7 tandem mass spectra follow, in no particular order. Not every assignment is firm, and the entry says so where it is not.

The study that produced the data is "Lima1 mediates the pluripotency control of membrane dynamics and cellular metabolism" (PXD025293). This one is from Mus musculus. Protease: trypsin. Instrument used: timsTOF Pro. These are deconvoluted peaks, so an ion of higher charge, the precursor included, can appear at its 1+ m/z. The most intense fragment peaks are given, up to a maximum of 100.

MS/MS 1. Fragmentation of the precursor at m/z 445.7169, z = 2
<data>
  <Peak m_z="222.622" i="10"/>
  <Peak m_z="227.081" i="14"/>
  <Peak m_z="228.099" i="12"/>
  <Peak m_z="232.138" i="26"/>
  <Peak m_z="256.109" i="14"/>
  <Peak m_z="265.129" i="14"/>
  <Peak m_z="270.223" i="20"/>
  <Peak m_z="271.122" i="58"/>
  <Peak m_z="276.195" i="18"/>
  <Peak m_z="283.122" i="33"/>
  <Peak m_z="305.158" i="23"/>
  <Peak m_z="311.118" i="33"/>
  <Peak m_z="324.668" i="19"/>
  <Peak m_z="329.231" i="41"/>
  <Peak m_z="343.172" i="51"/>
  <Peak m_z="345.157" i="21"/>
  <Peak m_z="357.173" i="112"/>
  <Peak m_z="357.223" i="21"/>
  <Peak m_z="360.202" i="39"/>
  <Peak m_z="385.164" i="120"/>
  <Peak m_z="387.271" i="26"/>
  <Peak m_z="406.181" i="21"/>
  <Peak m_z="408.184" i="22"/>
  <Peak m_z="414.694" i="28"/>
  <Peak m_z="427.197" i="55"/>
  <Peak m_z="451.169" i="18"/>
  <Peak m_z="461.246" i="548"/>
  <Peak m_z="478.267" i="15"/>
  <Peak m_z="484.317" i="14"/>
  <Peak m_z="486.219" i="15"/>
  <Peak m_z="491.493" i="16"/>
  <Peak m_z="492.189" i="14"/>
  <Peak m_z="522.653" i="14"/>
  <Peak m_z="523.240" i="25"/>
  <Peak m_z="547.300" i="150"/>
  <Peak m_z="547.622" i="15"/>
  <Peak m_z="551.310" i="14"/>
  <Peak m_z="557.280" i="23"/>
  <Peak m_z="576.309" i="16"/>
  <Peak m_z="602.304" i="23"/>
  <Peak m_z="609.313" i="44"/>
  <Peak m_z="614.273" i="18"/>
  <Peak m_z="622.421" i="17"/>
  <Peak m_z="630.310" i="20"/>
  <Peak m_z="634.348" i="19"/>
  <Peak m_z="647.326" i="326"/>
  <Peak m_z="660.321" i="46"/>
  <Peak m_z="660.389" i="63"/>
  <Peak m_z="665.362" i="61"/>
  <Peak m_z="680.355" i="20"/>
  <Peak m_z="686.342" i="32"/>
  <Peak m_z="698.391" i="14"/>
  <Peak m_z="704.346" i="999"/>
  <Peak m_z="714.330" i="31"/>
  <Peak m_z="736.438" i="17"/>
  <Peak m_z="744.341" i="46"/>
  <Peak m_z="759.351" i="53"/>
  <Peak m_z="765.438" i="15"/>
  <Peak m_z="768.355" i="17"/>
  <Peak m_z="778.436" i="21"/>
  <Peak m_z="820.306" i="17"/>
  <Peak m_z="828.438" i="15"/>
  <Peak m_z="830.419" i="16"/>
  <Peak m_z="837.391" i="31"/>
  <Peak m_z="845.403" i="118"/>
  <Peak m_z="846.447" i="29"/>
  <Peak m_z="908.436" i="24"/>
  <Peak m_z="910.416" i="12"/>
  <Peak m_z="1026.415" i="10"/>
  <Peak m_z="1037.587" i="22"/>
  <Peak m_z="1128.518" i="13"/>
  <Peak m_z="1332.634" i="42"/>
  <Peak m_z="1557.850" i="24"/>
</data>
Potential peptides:
1. WGWTQGR	99%
Calculated mass: 889.4195 Da; Mass error: -0.3 ppm; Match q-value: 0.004; Observed mass: 889.419 Da
Ions assigned: y2 at 232.138, y3-NH3 at 343.172, internal-GWT at 345.157, y3 at 360.202, y4 at 461.246, y5 at 647.326, y6-H2O at 686.342, y6 at 704.346

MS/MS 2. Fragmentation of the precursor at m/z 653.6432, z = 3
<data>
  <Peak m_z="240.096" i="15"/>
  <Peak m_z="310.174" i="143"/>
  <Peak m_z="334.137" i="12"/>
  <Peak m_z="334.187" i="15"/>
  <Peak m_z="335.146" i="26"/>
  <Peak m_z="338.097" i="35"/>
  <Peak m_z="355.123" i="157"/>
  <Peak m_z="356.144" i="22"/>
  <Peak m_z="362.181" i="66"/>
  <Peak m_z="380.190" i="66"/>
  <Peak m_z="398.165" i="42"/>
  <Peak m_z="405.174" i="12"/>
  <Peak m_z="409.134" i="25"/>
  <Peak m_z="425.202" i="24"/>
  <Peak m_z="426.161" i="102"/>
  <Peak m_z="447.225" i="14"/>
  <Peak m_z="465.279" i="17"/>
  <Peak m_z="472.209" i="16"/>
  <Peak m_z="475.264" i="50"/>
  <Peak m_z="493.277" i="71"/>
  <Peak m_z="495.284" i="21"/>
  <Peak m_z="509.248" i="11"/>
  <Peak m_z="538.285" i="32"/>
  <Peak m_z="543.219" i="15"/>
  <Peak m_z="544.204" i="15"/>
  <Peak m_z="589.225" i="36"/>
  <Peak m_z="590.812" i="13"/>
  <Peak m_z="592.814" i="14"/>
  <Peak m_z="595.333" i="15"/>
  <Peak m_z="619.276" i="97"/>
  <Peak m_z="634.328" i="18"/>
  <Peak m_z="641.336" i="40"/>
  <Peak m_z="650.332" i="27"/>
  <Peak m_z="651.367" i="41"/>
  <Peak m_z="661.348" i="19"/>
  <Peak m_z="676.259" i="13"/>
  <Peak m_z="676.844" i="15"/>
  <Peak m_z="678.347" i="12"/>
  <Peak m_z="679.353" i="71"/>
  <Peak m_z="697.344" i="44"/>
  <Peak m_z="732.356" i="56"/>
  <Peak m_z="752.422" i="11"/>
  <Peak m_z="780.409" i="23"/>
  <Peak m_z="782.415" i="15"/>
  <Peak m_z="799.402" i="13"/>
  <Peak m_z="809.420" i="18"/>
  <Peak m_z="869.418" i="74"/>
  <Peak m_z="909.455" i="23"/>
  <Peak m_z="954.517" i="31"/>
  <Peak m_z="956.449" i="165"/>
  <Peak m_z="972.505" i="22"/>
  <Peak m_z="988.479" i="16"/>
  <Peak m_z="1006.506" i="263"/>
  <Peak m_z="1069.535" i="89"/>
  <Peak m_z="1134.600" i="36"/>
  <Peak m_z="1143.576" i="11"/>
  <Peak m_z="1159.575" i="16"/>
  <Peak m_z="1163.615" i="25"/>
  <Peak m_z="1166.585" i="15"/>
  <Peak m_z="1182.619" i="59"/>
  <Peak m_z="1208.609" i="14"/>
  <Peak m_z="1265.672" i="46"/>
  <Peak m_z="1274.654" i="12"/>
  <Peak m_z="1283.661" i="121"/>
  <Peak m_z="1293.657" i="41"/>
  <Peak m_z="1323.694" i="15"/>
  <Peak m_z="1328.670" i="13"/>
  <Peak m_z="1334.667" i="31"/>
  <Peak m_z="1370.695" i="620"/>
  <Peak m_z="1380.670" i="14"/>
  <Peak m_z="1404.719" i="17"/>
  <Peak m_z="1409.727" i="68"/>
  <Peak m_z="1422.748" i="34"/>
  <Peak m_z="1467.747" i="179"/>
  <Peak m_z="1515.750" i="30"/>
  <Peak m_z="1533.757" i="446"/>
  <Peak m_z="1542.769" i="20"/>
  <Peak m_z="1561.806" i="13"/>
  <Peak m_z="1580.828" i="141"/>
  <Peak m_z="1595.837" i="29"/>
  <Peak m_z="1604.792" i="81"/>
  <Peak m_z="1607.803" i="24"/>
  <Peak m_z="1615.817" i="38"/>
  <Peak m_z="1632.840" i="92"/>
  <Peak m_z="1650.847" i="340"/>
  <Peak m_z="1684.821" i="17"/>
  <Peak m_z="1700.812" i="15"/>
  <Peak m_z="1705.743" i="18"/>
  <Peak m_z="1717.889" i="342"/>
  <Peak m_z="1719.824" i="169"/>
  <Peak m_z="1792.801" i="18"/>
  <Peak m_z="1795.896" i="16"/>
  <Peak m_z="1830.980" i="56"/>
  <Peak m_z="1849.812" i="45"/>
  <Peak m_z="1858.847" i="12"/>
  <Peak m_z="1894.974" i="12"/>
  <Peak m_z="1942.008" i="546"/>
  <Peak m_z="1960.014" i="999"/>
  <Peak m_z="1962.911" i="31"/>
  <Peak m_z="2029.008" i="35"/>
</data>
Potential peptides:
1. [-18.0106]-EQDAYSTLLSHIFHC[+57.0215]R	70%
Observed mass: 1957.908 Da
Ions assigned: b2 at 240.096, y2 at 335.146, b3-NH3 at 338.097, b3 at 355.123, a4 at 398.165, b4-NH3 at 409.134, b4 at 426.161, y3 at 472.209, b5 at 589.225, y4 at 619.276, b6 at 676.259, y11-H2O++ at 676.844, y5 at 732.356, y6 at 869.418, y7 at 956.449, y8 at 1069.535, y9 at 1182.619, y10 at 1283.661, y11 at 1370.695, y12-H2O at 1515.750, y12 at 1533.757, y13 at 1604.792, y14 at 1719.824

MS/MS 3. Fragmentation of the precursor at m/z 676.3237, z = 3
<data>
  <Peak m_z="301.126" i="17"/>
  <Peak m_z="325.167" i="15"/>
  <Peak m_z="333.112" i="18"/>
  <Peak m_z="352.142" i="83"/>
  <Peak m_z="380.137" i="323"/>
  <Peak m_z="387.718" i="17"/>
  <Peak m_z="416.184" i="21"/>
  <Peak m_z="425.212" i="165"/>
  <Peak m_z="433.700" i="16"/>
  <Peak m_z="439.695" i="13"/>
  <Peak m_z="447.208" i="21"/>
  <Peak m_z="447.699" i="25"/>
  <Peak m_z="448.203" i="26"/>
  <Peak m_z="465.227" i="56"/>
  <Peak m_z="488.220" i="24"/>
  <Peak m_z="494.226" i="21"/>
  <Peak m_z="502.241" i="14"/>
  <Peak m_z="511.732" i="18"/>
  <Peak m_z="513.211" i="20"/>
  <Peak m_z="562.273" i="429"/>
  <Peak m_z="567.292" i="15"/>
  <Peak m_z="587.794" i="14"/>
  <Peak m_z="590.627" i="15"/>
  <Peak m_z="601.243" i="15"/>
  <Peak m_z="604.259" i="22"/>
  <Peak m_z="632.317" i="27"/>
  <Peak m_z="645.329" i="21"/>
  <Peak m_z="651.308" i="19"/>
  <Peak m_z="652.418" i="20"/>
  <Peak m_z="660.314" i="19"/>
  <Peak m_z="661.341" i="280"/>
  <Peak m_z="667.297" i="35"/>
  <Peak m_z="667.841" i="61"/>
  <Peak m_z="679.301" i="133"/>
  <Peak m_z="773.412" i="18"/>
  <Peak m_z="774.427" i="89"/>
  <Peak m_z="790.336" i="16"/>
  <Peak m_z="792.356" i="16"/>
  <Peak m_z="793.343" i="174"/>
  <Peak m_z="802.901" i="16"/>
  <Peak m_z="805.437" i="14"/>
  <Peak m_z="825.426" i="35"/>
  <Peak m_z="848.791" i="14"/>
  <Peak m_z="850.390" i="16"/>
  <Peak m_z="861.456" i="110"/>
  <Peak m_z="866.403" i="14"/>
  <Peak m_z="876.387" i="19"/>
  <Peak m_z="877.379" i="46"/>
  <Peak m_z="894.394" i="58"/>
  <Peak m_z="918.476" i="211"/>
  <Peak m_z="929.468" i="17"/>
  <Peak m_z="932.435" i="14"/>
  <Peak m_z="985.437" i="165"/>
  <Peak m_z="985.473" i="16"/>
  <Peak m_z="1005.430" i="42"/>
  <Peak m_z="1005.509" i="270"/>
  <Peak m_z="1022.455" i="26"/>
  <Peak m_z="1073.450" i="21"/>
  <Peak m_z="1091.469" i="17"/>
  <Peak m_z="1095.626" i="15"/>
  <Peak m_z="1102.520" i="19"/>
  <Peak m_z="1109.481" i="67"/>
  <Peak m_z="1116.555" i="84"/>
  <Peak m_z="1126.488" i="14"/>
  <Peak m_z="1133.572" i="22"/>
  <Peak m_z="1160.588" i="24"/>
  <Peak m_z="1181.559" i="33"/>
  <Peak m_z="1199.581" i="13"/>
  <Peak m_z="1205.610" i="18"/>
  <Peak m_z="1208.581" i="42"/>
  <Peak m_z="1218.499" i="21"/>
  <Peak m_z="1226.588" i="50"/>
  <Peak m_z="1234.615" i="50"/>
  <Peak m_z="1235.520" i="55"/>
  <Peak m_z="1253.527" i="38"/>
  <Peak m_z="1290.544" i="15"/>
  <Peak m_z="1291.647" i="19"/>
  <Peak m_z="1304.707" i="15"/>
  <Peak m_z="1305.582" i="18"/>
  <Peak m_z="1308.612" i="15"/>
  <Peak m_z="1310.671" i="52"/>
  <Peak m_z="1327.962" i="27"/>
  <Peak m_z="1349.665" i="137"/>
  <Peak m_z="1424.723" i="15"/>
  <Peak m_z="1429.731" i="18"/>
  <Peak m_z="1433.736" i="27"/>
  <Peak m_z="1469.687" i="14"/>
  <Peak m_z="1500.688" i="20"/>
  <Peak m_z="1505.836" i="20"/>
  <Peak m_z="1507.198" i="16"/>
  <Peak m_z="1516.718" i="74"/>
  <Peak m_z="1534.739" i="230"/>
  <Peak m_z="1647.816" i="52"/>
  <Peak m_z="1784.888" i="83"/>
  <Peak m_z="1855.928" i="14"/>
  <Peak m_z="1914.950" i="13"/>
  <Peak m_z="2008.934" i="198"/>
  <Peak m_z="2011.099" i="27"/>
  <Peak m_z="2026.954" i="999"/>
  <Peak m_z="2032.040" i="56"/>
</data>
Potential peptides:
1. C[+39.9949]VHIWNTQSGSLVHSYR	70%
Observed mass: 2025.949 Da
Ions assigned: a3 at 352.142, b3 at 380.137, y6++ at 387.718, y3 at 425.212, b7++ at 447.699, b7++ isotope at 448.203, b8++ at 511.732, y4 at 562.273, y10++ at 567.292, a5 at 651.308, y5 at 661.341, b5 at 679.301, y6 at 774.427, b6 at 793.343, y7 at 861.456, b7-H2O at 876.387, b7-NH3 at 877.379, b7 at 894.394, y8 at 918.476, b8-NH3 at 1005.430, y9 at 1005.509, b8 at 1022.455, b9-H2O at 1091.469, b9 at 1109.481, y10-NH3 at 1116.555, y10 at 1133.572, y11 at 1234.615, b11-H2O at 1235.520, b11 at 1253.527, y13-H2O at 1516.718, y13 at 1534.739, y14 at 1647.816, y15 at 1784.888, parent at 2026.954

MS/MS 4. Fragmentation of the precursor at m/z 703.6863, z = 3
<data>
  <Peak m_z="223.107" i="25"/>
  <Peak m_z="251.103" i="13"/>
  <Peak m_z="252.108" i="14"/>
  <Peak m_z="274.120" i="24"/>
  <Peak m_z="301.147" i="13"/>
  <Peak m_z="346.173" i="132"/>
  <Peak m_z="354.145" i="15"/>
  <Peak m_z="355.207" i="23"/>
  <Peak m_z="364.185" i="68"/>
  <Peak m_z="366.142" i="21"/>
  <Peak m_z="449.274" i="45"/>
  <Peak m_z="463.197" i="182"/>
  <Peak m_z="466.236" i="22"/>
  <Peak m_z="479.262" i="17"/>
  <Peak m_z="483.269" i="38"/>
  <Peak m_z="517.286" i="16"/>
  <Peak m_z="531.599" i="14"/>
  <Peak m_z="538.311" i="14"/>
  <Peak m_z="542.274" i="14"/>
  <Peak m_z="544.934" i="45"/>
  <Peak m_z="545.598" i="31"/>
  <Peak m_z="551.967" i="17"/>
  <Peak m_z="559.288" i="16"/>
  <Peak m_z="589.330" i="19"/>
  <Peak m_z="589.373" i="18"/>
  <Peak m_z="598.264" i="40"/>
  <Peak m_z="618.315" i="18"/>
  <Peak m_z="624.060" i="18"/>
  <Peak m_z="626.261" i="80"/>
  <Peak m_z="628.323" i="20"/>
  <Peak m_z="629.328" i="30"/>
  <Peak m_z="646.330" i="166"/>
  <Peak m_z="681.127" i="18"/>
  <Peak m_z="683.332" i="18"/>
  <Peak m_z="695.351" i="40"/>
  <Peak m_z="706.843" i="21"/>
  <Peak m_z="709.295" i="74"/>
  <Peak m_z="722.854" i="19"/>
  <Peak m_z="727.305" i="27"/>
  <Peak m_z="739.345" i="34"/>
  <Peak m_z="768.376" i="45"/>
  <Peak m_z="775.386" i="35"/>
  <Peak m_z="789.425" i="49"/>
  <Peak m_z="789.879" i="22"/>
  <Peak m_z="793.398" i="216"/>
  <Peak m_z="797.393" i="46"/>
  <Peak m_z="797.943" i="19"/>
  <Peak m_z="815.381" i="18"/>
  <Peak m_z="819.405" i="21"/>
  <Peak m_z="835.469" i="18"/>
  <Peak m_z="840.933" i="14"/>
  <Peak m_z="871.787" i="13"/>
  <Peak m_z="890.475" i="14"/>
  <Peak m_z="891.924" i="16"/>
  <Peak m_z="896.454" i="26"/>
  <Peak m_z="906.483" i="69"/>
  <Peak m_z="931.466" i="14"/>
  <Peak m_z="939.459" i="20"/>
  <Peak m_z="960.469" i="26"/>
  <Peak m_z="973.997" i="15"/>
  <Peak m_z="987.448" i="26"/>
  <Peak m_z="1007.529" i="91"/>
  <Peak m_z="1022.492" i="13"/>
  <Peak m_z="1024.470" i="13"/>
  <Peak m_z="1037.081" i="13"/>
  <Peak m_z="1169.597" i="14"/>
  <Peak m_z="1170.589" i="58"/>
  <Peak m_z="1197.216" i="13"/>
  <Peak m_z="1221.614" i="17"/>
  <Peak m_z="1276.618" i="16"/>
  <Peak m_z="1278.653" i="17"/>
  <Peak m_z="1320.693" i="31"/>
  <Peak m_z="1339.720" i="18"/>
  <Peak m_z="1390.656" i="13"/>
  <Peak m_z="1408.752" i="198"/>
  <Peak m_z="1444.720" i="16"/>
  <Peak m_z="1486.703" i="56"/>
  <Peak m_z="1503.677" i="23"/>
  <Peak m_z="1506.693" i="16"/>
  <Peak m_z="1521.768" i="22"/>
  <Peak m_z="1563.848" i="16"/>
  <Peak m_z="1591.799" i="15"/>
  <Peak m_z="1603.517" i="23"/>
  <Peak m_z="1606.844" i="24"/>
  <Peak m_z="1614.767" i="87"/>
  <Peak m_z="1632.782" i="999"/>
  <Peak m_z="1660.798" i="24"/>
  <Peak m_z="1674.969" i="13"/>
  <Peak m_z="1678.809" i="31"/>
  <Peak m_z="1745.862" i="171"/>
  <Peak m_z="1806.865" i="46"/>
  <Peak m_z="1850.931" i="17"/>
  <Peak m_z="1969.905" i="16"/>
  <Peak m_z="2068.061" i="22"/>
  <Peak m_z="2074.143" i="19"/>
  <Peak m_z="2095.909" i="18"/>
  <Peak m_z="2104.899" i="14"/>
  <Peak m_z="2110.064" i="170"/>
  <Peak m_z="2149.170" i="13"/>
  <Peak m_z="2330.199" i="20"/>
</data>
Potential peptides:
1. YSLLPFW[+31.9898]YTLFYQAHK	90%
Calculated mass: 2108.0407 Da; Mass error: -1.7 ppm; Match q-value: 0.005; Observed mass: 2108.037 Da
Ions assigned: a2 at 223.107, b2 at 251.103, b3-H2O at 346.173, y3 at 355.207, b3 at 364.185, internal-FW[+31.9898] at 366.142, internal-PFW[+31.9898] at 463.197, y4-NH3 at 466.236, y4 at 483.269, internal-PFW[+31.9898]Y at 626.261, y5 at 646.330, internal-PFW[+31.9898]YT at 727.305, y11++ at 768.376, y6 at 793.398, y7 at 906.483, b7 at 939.459, y8 at 1007.529, y9 at 1170.589, y12-H2O at 1614.767, y12 at 1632.782, y13 at 1745.862

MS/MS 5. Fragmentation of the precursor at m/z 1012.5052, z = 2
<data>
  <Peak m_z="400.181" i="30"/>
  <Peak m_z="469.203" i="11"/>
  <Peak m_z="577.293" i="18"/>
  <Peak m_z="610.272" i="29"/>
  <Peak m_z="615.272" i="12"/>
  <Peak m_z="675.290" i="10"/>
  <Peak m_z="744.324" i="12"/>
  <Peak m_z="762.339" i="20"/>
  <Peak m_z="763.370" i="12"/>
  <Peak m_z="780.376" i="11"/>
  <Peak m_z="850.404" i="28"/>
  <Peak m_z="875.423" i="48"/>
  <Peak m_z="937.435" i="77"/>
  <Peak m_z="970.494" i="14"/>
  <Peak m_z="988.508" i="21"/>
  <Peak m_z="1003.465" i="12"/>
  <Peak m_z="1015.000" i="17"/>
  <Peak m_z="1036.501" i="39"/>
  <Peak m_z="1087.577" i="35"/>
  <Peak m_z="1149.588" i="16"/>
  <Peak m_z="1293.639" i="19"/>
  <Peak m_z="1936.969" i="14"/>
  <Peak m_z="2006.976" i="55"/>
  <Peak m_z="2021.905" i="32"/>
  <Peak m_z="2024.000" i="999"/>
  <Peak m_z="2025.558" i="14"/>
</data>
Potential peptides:
1. SPNTSQFLLVSSWDTSVR	99%
Calculated mass: 2023.0011 Da; Mass error: -2.6 ppm; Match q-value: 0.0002; Observed mass: 2022.996 Da
Ions assigned: b4 at 400.181, b5-H2O at 469.203, y5 at 577.293, b6 at 615.272, b7-H2O at 744.324, b7 at 762.339, y6 at 763.370, y7 at 850.404, b8 at 875.423, y8 at 937.435, b9-H2O at 970.494, b9 at 988.508, y9 at 1036.501, b10 at 1087.577, y10 at 1149.588, y17 at 1936.969, parent at 2024.000

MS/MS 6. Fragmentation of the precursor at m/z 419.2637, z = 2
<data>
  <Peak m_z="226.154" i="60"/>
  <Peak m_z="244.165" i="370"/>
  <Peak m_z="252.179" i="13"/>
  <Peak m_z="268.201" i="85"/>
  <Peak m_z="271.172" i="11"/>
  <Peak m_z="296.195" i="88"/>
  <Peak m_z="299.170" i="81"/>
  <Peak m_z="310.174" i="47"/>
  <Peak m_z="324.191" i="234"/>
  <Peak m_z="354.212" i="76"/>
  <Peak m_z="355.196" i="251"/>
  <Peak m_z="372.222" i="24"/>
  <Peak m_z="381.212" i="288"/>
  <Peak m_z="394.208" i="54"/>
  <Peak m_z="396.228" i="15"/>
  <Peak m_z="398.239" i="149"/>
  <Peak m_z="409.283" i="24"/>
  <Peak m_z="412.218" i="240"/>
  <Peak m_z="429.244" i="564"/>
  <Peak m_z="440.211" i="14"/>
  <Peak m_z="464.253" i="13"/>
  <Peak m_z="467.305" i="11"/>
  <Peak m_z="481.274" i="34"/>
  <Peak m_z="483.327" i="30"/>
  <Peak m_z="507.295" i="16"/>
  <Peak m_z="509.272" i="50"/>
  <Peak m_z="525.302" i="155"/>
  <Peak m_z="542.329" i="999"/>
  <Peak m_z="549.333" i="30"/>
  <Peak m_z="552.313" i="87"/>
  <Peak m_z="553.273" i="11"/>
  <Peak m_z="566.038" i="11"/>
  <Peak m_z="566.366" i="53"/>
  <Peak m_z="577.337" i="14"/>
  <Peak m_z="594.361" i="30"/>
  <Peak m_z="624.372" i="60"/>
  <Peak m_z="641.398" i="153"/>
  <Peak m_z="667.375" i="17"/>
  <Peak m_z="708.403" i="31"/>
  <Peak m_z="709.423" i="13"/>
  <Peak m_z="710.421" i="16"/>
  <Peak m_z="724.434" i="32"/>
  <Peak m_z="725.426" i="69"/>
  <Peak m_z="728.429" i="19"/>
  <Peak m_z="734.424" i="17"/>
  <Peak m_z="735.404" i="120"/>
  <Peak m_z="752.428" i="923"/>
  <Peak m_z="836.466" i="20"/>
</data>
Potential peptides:
1. LT[-18.0106]VLGQPK	90%
Calculated mass: 836.5120 Da; Mass error: +1.0 ppm; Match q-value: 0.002; Observed mass: 836.513 Da
Ions assigned: y2-H2O at 226.154, y2 at 244.165, a3 at 268.201, b3 at 296.195, internal-LGQ at 299.170, y7-NH3++ at 354.212, y3-NH3 at 355.196, y3 at 372.222, internal-VLGQ at 398.239, b4 at 409.283, y4-NH3 at 412.218, y4 at 429.244, y5-NH3 at 525.302, y5 at 542.329, a6 at 566.366, b6-NH3 at 577.337, b6 at 594.361, y6-NH3 at 624.372, y6 at 641.398, y7 at 724.434

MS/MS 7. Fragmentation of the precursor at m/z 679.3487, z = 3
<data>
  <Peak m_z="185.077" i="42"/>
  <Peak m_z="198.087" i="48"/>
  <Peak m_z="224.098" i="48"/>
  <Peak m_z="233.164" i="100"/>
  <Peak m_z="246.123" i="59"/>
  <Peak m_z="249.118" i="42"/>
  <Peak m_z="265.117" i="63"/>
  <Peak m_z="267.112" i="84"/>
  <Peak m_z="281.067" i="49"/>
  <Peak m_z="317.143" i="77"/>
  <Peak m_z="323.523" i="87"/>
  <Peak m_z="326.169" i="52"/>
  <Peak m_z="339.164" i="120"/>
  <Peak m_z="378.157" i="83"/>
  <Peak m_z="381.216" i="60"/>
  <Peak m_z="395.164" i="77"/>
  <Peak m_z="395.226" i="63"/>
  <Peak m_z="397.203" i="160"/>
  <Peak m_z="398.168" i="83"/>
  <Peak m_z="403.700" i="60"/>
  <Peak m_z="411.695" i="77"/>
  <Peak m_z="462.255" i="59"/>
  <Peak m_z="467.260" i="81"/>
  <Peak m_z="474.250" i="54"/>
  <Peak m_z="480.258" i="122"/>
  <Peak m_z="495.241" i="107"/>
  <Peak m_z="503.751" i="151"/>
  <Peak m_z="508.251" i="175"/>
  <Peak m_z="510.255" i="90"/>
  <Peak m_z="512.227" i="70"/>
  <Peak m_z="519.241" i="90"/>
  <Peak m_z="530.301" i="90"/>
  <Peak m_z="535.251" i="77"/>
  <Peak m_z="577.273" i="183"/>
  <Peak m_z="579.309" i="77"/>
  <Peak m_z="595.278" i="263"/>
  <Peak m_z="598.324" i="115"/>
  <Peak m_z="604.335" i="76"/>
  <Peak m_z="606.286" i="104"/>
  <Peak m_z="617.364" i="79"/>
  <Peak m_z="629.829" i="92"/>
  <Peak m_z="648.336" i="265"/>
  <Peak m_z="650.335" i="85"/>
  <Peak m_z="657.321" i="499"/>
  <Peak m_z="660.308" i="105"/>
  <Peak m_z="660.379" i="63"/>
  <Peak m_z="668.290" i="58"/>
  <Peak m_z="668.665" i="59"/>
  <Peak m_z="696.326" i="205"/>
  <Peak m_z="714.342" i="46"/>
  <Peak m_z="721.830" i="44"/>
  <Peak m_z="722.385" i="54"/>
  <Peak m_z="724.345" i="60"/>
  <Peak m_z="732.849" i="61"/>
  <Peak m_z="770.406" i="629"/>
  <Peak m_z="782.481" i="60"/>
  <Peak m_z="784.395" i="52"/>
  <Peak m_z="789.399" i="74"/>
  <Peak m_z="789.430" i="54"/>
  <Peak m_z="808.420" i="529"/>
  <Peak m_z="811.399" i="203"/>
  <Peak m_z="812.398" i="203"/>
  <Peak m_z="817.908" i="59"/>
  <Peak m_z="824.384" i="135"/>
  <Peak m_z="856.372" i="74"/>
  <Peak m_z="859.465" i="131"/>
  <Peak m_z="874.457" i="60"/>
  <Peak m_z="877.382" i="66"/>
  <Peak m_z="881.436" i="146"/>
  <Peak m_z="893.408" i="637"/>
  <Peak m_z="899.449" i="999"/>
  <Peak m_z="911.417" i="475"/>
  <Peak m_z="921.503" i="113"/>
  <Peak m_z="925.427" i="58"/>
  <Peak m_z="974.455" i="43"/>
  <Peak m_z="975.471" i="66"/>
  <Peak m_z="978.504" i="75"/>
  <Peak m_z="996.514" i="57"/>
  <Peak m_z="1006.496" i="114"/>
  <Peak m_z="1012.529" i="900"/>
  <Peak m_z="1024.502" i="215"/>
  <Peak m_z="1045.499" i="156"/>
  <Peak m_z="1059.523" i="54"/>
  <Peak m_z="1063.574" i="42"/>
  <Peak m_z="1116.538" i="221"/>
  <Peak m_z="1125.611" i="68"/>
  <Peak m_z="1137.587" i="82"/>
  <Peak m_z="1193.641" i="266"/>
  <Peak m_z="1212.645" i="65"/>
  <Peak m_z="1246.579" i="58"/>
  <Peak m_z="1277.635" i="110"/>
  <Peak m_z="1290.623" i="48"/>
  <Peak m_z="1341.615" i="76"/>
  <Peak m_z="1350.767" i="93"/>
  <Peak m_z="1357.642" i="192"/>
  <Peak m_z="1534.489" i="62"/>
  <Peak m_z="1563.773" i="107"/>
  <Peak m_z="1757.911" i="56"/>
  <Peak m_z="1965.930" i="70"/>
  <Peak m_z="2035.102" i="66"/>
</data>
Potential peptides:
1. HEQLSTQSLIELFESFK	99%
Calculated mass: 2035.0262 Da; Mass error: -1.0 ppm; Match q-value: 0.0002; Observed mass: 2035.024 Da
Ions assigned: b3++ at 198.087, b2 at 267.112, internal-STQ at 317.143, y3 at 381.216, b3 at 395.164, a4 at 480.258, b9-H2O++ at 503.751, b4 at 508.251, y4 at 510.255, internal-ELFE at 519.241, b5-H2O at 577.273, b5 at 595.278, y5 at 657.321, b6 at 696.326, y6 at 770.406, b7 at 824.384, y7-H2O at 881.436, b8-H2O at 893.408, y7 at 899.449, b8 at 911.417, b9-H2O at 1006.496, y8 at 1012.529, b9 at 1024.502, y9 at 1125.611, b10 at 1137.587, y10 at 1212.645